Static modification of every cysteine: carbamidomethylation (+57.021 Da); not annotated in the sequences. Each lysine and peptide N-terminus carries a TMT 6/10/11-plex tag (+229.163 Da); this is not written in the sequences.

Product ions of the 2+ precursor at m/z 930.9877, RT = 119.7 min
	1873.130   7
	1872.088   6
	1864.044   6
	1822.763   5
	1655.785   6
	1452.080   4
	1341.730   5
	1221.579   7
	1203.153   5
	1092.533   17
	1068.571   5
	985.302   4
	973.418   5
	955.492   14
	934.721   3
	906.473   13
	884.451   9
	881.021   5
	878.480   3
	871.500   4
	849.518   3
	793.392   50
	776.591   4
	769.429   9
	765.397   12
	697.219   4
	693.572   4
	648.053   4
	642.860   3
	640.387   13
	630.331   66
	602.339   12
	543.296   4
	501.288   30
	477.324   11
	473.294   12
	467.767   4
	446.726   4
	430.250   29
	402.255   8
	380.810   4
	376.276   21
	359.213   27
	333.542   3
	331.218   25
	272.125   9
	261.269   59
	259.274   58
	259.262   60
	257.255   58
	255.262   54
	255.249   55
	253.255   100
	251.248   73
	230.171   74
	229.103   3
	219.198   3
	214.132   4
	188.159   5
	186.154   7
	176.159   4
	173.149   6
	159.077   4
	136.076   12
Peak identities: 376.276 = y1+ | 477.324 = y2+ | 640.387 = y3+ | 769.429 = y4+ | 884.451 = y5+ | 955.492 = y6+ | 1068.571 = y7+ | 359.213 = b1+ | 430.250 = b2+ | 501.288 = b3+ | 630.331 = b4+ | 793.392 = b5+ | 906.473 = b6+ | 1092.533 = b8+ | 1221.579 = b9+ | 331.218 = a1+ | 402.255 = a2+ | 473.294 = a3+ | 602.339 = a4+ | 765.397 = a5+ | 878.480 = a6+ | 272.125 = int. AAE | 136.076 = imm(Y) | 230.171 = cleaved tag
Suggested sequence: EAAEYIADEYTK (confidence 99%)
Modifications: only the fixed ones | Elemental formula: C78[13C]8H131N15[15N]2O28 | Theoretical neutral mass: 1859.9559 Da | Matched intensity: 42% | Backbone bonds with an ion: 11 of 11 | From protein: DNA replication licensing factor MCM3 (MGAL_10B046007, A0A8B6FWP8) | Position in protein: 276-287 | Order taken from the database: none

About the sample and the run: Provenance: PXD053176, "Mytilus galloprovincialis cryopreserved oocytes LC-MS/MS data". The sample material stems from Mytilus galloprovincialis. Conditions of this sample: material: oocytes; multiplexed conditions: seawater control, DMSO 1.5 M, ethylene glycol 1.5 M, each cryoprotectant with flash freezing or monitored slow freezing; fraction: 2. The digest was prepared with trypsin. Data were collected on LTQ Orbitrap Elite.